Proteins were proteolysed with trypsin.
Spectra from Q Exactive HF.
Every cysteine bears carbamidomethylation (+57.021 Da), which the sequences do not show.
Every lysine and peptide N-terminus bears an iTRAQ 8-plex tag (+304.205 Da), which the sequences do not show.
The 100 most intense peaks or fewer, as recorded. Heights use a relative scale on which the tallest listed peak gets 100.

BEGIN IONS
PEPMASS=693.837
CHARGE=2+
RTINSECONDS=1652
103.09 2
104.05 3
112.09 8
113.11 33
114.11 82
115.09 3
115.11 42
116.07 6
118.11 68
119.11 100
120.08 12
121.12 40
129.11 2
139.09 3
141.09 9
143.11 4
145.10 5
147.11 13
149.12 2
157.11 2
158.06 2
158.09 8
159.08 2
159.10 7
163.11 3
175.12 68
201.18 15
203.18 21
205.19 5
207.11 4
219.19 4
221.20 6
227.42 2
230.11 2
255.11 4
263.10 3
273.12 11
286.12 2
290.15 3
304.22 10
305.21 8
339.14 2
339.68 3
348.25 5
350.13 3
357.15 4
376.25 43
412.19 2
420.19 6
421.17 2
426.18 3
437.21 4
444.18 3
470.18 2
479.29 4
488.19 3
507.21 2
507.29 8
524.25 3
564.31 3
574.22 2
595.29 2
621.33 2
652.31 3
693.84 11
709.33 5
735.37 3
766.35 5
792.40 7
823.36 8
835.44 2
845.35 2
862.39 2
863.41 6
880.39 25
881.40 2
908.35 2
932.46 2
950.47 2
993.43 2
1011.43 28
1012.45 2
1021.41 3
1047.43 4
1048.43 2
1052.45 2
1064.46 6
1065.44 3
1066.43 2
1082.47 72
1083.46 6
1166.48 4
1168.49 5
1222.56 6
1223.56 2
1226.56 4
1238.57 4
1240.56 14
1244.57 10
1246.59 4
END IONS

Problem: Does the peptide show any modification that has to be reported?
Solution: No reportable modification.

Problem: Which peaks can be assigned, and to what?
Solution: tag reporter at 119.11; tag reporter at 114.11; tag reporter at 118.11; y1 at 175.12; b1 at 376.25; tag reporter at 115.11; tag reporter at 121.12; tag reporter at 113.11; y11 at 1011.43; y10 at 880.39; prec++ at 693.84; y2-NH3 at 273.12; Imm-R-NH3 at 112.09; y9 at 823.36; y1-NH3 at 158.09; b2 at 507.29; b7 at 792.40; y3-NH3 at 420.19; a1 at 348.25; y7 at 709.33; y8 at 766.35; a2 at 479.29; y3 at 437.21; y2 at 290.15; y6 at 652.31; y4 at 524.25; b6 at 735.37; b3 at 564.31; int FD at 263.10; int SFD at 350.13; Imm-M at 104.05; b9-H2O at 932.46; b9 at 950.47; y11-H2O at 993.43; b4 at 621.33; y1-H2O at 157.11; y9++ at 412.19; y10-H2O at 862.39; y5 at 595.29; Imm-R at 129.11; int AS at 159.08; int ASFD at 421.17

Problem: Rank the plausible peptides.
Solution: AMGGGGGASFDR
Probability correct: 0.99

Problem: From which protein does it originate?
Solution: RRM domain-containing protein (A0A8C2P474), residues 636 to 647; the same sequence is also encoded elsewhere (other genes: 3).

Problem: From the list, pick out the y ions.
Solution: y1, y2, y3, y4, y5, y6, y7, y8, y9, y10 and y11.